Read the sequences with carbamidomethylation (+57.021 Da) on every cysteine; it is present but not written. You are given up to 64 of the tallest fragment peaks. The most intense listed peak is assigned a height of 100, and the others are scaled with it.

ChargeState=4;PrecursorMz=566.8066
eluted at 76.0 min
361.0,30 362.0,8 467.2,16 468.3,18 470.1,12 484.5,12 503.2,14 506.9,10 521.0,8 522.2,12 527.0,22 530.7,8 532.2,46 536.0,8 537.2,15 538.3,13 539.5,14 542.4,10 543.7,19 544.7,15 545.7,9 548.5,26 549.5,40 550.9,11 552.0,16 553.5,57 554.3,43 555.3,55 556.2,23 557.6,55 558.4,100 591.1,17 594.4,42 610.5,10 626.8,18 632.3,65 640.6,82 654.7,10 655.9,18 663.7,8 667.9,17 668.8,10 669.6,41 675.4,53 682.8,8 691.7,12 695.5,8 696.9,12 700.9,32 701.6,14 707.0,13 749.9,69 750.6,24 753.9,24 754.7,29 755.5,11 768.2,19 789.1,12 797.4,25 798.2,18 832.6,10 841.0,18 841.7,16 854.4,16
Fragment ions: y5 = 610.5, y10²⁺ = 591.1, y11²⁺ = 640.6, y12²⁺ = 696.9, y13²⁺ = 753.9, y14²⁺ = 797.4, y14³⁺ = 532.2, y15²⁺ = 841.0, y17³⁺ = 632.3, y18³⁺ = 675.4, b12²⁺ = 663.7, b4-H2O = 467.2, b8-H2O = 854.4
Hits:
1) QLENVSSNIVKNAEQHNLVK, 0.99
PTMs: none | Molecular formula: C96H162N30O33 | Monoisotopic mass: 2263.1921 Da | Intensity explained: 26% | Bond coverage: 10 of 19 | Source protein: Small ribosomal subunit protein uS10 (RPS20, P38701) | Observed mass: 2263.197 Da | Order not fixed by the main ion series: Q1-L2, N4-V5, K11-N12, A13-Q15, H16-K20

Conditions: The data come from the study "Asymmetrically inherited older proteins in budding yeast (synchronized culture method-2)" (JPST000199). This sample is of Saccharomyces cerevisiae origin. Conditions of this sample: run type: fraction series; material: daughter cells; time: one synchronized cell cycle from virgin G1 cells; fraction: 15. Cleaved with trypsin. Data acquired on LTQ Orbitrap. Fragments were measured at unit resolution, so match them within 0.5 m/z.